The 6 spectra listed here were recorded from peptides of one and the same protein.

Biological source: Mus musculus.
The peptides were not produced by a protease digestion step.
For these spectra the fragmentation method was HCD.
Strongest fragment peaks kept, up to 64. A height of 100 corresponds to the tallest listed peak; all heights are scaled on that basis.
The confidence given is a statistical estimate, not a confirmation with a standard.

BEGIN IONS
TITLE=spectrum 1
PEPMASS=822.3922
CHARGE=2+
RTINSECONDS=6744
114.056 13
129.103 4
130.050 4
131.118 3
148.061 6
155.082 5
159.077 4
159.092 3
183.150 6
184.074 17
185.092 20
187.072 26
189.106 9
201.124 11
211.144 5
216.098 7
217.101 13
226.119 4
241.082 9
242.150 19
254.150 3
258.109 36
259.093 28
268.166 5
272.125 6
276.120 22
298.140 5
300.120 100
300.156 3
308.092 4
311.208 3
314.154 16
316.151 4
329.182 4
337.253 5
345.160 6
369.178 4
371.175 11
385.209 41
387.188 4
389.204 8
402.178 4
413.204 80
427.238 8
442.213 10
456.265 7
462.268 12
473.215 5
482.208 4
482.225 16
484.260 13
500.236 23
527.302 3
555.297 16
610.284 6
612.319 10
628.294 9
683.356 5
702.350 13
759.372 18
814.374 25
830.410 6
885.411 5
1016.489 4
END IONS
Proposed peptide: [Acetyl]-AADISQWAGPLCLQE
Confidence: near certain, 99%
Alternative assignments: none in contention
Annotation: 114.056 -> b1, 130.050 -> y1-H2O, 148.061 -> y1, 155.082 -> int GP, 159.077 -> int AD-CO, 159.092 -> imm(W), 183.150 -> int PL-CO, 185.092 -> b2, 187.072 -> int AD, 189.106 -> int LC-CO, 201.124 -> int IS, 211.144 -> int PL, 216.098 -> int SQ, 217.101 -> int LC, 226.119 -> int AGP, 242.150 -> int LQ, 258.109 -> y2-H2O, 259.093 -> y2-NH3, 268.166 -> int GPL, 272.125 -> a3, 276.120 -> y2, 298.140 -> int DIS-H2O, 300.120 -> b3, 300.156 -> int ADI, 314.154 -> int PLC, 316.151 -> int DIS, 329.182 -> int ISQ, 345.160 -> int CLQ, 371.175 -> int GPLC, 385.209 -> a4, 387.188 -> int ADIS, 389.204 -> y3, 402.178 -> int SQW, 413.204 -> b4, 427.238 -> int PLCL, 473.215 -> int SQWA, 482.225 -> b5-H2O, 500.236 -> b5, 555.297 -> int PLCLQ, 610.284 -> b6-H2O, 628.294 -> b6, 702.350 -> y6, 759.372 -> y7, 814.374 -> b7, 830.410 -> y8, 885.411 -> b8, 1016.489 -> y9

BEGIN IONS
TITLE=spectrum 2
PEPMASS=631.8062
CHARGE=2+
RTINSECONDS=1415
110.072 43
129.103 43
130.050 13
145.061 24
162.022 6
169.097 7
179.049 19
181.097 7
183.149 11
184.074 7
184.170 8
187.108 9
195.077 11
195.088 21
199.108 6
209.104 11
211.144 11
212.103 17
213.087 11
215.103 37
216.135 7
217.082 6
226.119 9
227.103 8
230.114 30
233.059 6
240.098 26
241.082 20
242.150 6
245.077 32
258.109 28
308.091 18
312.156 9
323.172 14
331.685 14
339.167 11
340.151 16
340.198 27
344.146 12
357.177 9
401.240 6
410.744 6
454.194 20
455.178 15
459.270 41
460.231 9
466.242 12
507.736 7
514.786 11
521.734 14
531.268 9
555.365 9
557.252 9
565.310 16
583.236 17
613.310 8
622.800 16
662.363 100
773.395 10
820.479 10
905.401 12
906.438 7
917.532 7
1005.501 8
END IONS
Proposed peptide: QEVDEPPQHAL
Confidence: near certain, 99%
Alternative assignments: none in contention
Annotation: 110.072 -> imm(H), 187.108 -> int VD-CO, 199.108 -> int EP-CO, 209.104 -> int HA, 215.103 -> int VD, 217.082 -> int DE-CO, 226.119 -> int PQ, 227.103 -> int EP, 230.114 -> a2, 240.098 -> b2-H2O, 241.082 -> b2-NH3, 245.077 -> int DE, 258.109 -> b2, 323.172 -> y6-NH3(2+), 331.685 -> y6(2+), 339.167 -> b3-H2O, 340.151 -> b3-NH3, 340.198 -> y3, 344.146 -> int EVD, 357.177 -> b3, 454.194 -> b4-H2O, 455.178 -> b4-NH3, 460.231 -> int PPQH, 521.734 -> b9-H2O(2+), 531.268 -> int PPQHA, 557.252 -> b10-H2O(2+), 565.310 -> y5, 583.236 -> b5-H2O, 622.800 -> p-H2O(2+), 662.363 -> y6, 773.395 -> y7-H2O, 905.401 -> b8-H2O, 906.438 -> y8, 1005.501 -> y9

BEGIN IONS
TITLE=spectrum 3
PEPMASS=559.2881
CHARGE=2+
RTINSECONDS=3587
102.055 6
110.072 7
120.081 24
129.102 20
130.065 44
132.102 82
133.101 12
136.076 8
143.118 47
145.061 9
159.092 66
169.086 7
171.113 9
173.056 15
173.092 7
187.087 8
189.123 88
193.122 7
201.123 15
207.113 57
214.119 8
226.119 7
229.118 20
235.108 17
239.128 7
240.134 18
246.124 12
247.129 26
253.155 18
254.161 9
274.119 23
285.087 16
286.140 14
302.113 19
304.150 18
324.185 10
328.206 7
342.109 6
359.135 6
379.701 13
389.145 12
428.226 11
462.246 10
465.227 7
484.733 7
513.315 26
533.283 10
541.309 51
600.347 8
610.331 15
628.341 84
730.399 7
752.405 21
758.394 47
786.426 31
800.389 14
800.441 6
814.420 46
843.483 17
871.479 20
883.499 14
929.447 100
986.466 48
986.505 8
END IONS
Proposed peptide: RPSSISWDGL
Confidence: near certain, 99%
Alternative assignments: none in contention
Annotation: 132.102 -> y1, 145.061 -> int DG-CO, 159.092 -> imm(W), 171.113 -> y2-H2O, 173.056 -> int DG, 189.123 -> y2, 201.123 -> int SI, 246.124 -> int SW-CO, 254.161 -> b2, 274.119 -> int SW, 286.140 -> y3-H2O, 302.113 -> int WD, 304.150 -> y3, 359.135 -> int WDG, 389.145 -> int SWD, 428.226 -> b4, 465.227 -> b8(2+), 484.733 -> b9-H2O(2+), 513.315 -> a5, 541.309 -> b5, 600.347 -> a6, 610.331 -> b6-H2O, 628.341 -> b6, 786.426 -> a7, 814.420 -> b7, 929.447 -> b8, 986.466 -> b9

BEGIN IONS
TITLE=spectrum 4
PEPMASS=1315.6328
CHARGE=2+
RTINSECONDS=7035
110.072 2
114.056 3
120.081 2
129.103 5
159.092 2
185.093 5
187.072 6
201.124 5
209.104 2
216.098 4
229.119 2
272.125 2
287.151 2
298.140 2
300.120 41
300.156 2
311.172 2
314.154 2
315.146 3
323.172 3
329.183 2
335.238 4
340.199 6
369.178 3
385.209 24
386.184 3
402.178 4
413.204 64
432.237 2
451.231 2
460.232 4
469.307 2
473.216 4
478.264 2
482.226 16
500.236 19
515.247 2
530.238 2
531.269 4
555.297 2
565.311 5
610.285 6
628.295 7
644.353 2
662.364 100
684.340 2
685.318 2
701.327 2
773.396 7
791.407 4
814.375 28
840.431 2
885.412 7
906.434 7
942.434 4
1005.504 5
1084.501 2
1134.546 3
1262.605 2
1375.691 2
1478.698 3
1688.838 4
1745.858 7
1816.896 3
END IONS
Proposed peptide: [Acetyl]-AADISQWAGPLCLQEVDEPPQHAL
Confidence: near certain, 99%
Alternative assignments: none in contention
Annotation: 110.072 -> imm(H), 114.056 -> b1, 159.092 -> imm(W), 185.093 -> b2, 187.072 -> int AD, 201.124 -> int IS, 209.104 -> int HA, 216.098 -> int SQ, 229.119 -> int DI, 272.125 -> a3, 287.151 -> int QW-CO, 300.120 -> b3, 300.156 -> int ADI, 311.172 -> int ISQ-H2O, 314.154 -> int PLC, 315.146 -> int QW, 323.172 -> int PPQ, 329.183 -> int ISQ, 340.199 -> y3, 385.209 -> a4, 386.184 -> int QWA, 402.178 -> int SQW, 413.204 -> b4, 451.231 -> y4-NH3, 460.232 -> int PPQH, 473.216 -> int SQWA, 482.226 -> b5-H2O, 500.236 -> b5, 531.269 -> int PPQHA, 555.297 -> int PLCLQ, 565.311 -> y5, 610.285 -> b6-H2O, 628.295 -> b6, 662.364 -> y6, 684.340 -> int PLCLQE, 773.396 -> y7-H2O, 791.407 -> y7, 814.375 -> b7, 885.412 -> b8, 906.434 -> y8, 942.434 -> b9, 1005.504 -> y9, 1134.546 -> y10, 1262.605 -> y11, 1375.691 -> y12, 1478.698 -> y13, 1688.838 -> y15, 1745.858 -> y16, 1816.896 -> y17

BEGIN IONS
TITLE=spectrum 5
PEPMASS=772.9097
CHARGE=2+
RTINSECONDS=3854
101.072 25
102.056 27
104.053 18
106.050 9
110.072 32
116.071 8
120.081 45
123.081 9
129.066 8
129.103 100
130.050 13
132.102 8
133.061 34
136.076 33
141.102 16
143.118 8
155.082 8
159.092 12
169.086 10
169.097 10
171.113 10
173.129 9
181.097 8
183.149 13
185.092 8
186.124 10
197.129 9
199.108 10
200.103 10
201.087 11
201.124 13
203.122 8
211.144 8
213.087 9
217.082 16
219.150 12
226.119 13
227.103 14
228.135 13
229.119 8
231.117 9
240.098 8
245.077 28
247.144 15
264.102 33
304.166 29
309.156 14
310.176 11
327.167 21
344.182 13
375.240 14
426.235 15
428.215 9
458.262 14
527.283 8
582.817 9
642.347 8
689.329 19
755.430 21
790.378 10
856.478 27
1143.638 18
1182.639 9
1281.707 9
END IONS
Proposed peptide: DELGKVLTPTQVMN
Confidence: near certain, 99%
Alternative assignments: none in contention
Annotation: 101.072 -> imm(Q), 102.056 -> imm(E), 104.053 -> imm(M), 133.061 -> y1, 217.082 -> a2, 245.077 -> b2, 264.102 -> y2, 309.156 -> int PTQ-H2O, 327.167 -> int PTQ, 426.235 -> int PTQV, 428.215 -> int TPTQ, 582.817 -> b11-H2O(2+), 642.347 -> b6, 689.329 -> y6, 755.430 -> b7, 790.378 -> y7, 856.478 -> b8, 1182.639 -> b11, 1281.707 -> b12

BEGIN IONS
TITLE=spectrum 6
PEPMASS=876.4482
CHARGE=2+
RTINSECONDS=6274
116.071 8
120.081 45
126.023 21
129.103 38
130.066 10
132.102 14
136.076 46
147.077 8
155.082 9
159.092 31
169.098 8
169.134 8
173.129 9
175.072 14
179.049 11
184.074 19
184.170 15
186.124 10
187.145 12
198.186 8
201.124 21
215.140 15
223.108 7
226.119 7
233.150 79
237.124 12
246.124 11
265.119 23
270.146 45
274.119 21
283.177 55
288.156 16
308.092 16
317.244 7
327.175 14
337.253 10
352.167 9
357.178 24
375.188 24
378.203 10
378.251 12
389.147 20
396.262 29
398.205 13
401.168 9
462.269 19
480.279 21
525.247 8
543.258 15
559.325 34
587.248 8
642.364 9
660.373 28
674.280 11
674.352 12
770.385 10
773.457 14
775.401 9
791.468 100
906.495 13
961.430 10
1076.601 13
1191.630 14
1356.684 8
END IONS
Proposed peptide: SSISWDGLDPGKLYTL
Confidence: near certain, 99%
Alternative assignments: none in contention
Annotation: 132.102 -> y1, 136.076 -> imm(Y), 147.077 -> a2, 155.082 -> int PG, 159.092 -> imm(W), 173.129 -> int SI-CO, 175.072 -> b2, 186.124 -> int GK, 201.124 -> int SI, 215.140 -> y2-H2O, 233.150 -> y2, 237.124 -> int YT-CO, 246.124 -> int SW-CO, 265.119 -> int YT, 270.146 -> b3-H2O, 274.119 -> int SW, 283.177 -> int PGK, 288.156 -> b3, 357.178 -> b4-H2O, 375.188 -> b4, 378.203 -> y3-H2O, 389.147 -> int SWD, 396.262 -> int PGKL, 398.205 -> int DPGK, 401.168 -> int DGLD, 543.258 -> b5-H2O, 559.325 -> int PGKLY, 660.373 -> int PGKLYT, 773.457 -> y7-H2O, 791.468 -> y7, 906.495 -> y8, 961.430 -> b9, 1076.601 -> y10, 1191.630 -> y11, 1356.684 -> b13

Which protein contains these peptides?
Phosphatidylethanolamine-binding protein 1 (Pebp1, P70296).

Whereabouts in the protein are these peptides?
AADISQWAGPLCLQE (2-16), AADISQWAGPLCLQEVDEPPQHAL (2-25), QEVDEPPQHAL (15-25), DELGKVLTPTQVMN (35-48), RPSSISWDGL (49-58), SSISWDGLDPGKLYTL (51-66).

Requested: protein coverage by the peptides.
30% (56 of 187 residues).